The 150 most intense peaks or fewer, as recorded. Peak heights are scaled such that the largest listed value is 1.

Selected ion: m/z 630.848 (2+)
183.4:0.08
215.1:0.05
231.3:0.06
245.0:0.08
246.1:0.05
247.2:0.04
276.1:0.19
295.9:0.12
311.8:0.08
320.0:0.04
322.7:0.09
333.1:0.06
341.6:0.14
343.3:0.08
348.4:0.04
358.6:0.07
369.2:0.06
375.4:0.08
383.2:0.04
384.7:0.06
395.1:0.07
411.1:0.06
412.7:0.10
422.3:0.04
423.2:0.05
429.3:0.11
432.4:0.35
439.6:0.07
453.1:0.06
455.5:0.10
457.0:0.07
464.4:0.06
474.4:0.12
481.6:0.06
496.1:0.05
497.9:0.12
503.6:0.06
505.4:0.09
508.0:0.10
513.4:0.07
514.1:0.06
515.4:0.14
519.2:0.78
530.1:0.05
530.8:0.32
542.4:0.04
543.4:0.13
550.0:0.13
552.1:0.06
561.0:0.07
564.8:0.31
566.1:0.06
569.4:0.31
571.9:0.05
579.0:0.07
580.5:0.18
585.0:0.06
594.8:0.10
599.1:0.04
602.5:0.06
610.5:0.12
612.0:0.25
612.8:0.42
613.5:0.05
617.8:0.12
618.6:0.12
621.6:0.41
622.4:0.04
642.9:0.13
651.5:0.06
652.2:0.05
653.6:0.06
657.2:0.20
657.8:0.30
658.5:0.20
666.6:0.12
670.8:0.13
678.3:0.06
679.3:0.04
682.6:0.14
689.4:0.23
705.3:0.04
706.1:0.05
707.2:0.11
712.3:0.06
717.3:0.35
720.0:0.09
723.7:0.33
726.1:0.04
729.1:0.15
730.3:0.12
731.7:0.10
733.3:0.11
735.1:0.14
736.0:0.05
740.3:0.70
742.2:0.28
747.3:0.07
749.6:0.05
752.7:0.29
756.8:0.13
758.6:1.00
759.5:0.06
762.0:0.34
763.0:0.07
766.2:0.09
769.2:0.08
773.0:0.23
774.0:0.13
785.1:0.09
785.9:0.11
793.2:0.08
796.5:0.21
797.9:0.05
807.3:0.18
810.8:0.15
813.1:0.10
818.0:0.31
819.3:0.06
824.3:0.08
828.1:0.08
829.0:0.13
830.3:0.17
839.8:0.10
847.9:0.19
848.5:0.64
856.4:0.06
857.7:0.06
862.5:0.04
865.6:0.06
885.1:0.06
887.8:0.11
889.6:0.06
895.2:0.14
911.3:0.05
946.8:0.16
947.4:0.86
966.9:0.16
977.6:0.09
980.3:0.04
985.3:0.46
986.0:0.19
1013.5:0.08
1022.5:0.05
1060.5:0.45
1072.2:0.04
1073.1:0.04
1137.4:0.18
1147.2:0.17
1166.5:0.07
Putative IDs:
#1 ISIVDDVSGVTR, near certain, 99%
Chemical formula: C53H93N15O20; Calculated mass: 1259.6721 Da; Matched intensity: 23%; Protein match: GTPase Der (der, A0A2T5ILJ8); Protein's organism: Trichococcus patagoniensis; Precursor neutral mass: 1259.681 Da; Residues the ladder does not order: I1-S2, D6-V7, G9-V10, T11-R12
Fragment annotation:
- y2, 276.1
- y4, 432.4
- y5, 519.2
- y7, 733.3
- y8, 848.5
- y9, 947.4
- y9^2+, 474.4
- y10, 1060.5
- y10^2+, 530.8
- b7, 742.2
- b10, 985.3
- precursor-H2O^2+, 621.6

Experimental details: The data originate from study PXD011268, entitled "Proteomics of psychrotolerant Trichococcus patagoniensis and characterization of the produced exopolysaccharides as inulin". The sample comes from Trichococcus patagoniensis. Recorded for this sample: strain: DSM 18806T; material: cells; treatment: growth at 0 °C; extract: French press lysate, in-gel tryptic digest; fraction: gel slice c. Protease used: trypsin. Fragmentation by CID; spectra measured on LTQ Orbitrap. Fragment masses are of low resolution, good to about 0.5 m/z.